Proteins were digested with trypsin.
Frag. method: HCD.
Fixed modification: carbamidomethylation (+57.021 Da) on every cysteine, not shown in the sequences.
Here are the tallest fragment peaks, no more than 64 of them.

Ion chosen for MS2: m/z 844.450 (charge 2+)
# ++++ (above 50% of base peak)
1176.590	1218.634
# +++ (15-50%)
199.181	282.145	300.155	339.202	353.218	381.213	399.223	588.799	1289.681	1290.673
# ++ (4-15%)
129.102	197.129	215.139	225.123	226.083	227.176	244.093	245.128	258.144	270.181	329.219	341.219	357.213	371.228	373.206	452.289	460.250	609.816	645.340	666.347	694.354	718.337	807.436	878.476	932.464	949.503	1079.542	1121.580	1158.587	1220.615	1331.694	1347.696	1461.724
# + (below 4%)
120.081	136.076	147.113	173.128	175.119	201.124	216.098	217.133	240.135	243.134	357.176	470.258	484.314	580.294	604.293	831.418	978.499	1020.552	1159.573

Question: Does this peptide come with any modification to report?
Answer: Yes, as follows: acetylation on the N-terminus.

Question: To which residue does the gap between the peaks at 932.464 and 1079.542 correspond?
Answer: A difference of 147.078 is observed; it matches phenylalanine (F), residue mass 147.068.

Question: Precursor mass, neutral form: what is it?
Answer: It is 1686.885 Da, since (m/z − 1.00728) × 2 gives that value.

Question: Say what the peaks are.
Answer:
| m/z | ion |
|---|---|
| 1176.590 | y11 |
| 282.145 | b3-H2O |
| 381.213 | b4-H2O |
| 300.155 | b3 |
| 399.223 | b4 |
| 1290.673 | y12 iso1 |
| 1289.681 | y12 |
| 588.799 | y11^2 |
| 932.464 | y9 |
| 1079.542 | y10 |
| 258.144 | y2-H2O |
| 129.102 | y1-H2O |
| 645.340 | y12^2 |
| 371.228 | a4 |
| 225.123 | b2-H2O |
| 1158.587 | y11-H2O |
| 215.139 | a2 |
| 373.206 | y3 |
| 245.128 | internal-PF |
| 270.181 | internal-LGV |
| 718.337 | y7 |
| 831.418 | y8 |
| 1159.573 | y11-NH3 |
| 604.293 | y6 |
| 243.134 | b2 |
| 147.113 | y1 |
| 120.081 | imm. F |
| 217.133 | internal-PF-CO |

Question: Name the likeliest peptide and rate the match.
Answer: [Acetyl]-SLGVLPFTLNSGSPEK
Reliability: 99%